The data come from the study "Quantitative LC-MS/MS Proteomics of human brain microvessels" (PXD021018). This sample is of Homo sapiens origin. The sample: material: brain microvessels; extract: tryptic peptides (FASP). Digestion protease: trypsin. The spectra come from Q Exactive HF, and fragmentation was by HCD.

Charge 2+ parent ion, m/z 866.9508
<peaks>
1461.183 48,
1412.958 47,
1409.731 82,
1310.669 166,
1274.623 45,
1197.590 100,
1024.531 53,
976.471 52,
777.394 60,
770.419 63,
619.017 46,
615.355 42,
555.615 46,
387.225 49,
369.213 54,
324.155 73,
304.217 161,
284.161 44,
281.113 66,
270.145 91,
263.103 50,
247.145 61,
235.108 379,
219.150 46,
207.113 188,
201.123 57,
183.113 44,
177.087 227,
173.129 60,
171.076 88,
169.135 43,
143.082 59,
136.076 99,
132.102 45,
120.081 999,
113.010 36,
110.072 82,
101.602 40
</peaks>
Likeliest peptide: VTSVVFHPSQDLVFSA
Match probability: 0.90
Mods: none; Precursor mass error: +2.2 ppm; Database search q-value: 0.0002; Organism: Homo sapiens; Residues the ladder does not order: V1-T2, S3-V4, V5-H7, P8-D11, S15-A16
Assigned peaks:
| m/z | ion |
|---|---|
| 177.087 | y2 +SA |
| 324.155 | y3 +F |
| 201.123 | b2 +VT |
| 387.225 | b4 +SV |
| 770.419 | b7 +VFH |
| 1197.590 | b11 |
| 1310.669 | b12 +L |
| 1409.731 | b13 +V |
| 183.113 | b2-H2O |
| 270.145 | b3-H2O |
| 369.213 | b4-H2O |
| 615.355 | b6-H2O |
| 173.129 | a2 |
| 207.113 | FS-CO internal |
| 219.150 | VF-CO internal |
| 235.108 | FS internal |
| 247.145 | VF internal |
| 110.072 | Imm-H |
| 120.081 | Imm-F |